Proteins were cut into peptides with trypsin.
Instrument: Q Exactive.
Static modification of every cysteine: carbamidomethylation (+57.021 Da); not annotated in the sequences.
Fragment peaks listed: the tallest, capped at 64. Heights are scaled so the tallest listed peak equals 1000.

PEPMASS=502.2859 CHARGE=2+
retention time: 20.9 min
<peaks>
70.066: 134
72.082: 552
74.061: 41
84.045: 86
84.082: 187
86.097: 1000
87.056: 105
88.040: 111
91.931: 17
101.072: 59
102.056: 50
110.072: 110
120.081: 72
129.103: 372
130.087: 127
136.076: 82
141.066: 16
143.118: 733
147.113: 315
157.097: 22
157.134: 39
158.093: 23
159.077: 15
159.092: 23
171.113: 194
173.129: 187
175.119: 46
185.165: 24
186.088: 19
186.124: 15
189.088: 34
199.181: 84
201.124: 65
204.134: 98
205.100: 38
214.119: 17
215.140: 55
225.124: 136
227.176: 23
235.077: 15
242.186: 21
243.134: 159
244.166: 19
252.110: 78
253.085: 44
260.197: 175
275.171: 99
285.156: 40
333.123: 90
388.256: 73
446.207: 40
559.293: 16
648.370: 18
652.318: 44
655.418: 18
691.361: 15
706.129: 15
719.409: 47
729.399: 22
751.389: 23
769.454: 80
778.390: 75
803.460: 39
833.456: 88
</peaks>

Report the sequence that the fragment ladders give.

Precursor record: m/z 502.2859 | charge 2+ | neutral mass 1002.557 Da.

y fragments, read from the C-terminus, starting with one water and one proton (19.018):
y1 147.113: +128.095 = K
y2 204.134: +57.021 = G
y3 275.171: +71.037 = A
y4 388.256: +113.085 = L/I
y6 648.370: +260.114 = a gap that could be L/I + M(+15.99), or P + Y
y7 719.409: +71.039 = A
y8 833.456: +114.047 = N
Final y -> MH+: 170.11 = a gap that could be A + V, or G + L/I

The b-ion series, read from the N-terminus, with a start of 1.007 (one proton):
b2 171.113: +170.106 = a gap that could be A + V, or G + L/I
b3 285.156: +114.043 = N
b 729.399: +444.243 = a gap of unknown composition
From the end of the b ladder to the whole peptide (MH+, less water): 256.15 = a gap that could be K + Q

From these steps alone: {170.106}NA{260.114}LAGK. Read L as L or I.

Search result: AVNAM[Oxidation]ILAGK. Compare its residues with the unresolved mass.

170.106 Da is AV, whose residues add up to 170.106.
260.114 Da is M[Oxidation]I, whose residues add up to 260.119.
Whole peptide: calculated 1002.553 Da, measured 1002.557.

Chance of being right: 99%
Assigned peaks: 72.082: V immonium | 84.082: K-NH3 immonium | 86.097: L/I immonium | 87.056: N immonium | 129.103: y_1-H2O | 130.087: y_1-NH3 | 143.118: a_2 | 147.113: y_1 | 158.093: int NA-CO | 171.113: b_2 | 186.088: int NA | 186.124: y_2-H2O | 199.181: int IL-CO | 204.134: y_2 | 214.119: int VN | 227.176: int IL | 275.171: y_3 | 285.156: b_3 | 333.123: int NAM[Oxidation] | 388.256: y_4 | 446.207: int NAM[Oxidation]I | 648.370: y_6 | 655.418: y_7-CH4SO | 719.409: y_7 | 729.399: b_7 | 769.454: y_8-CH4SO | 833.456: y_8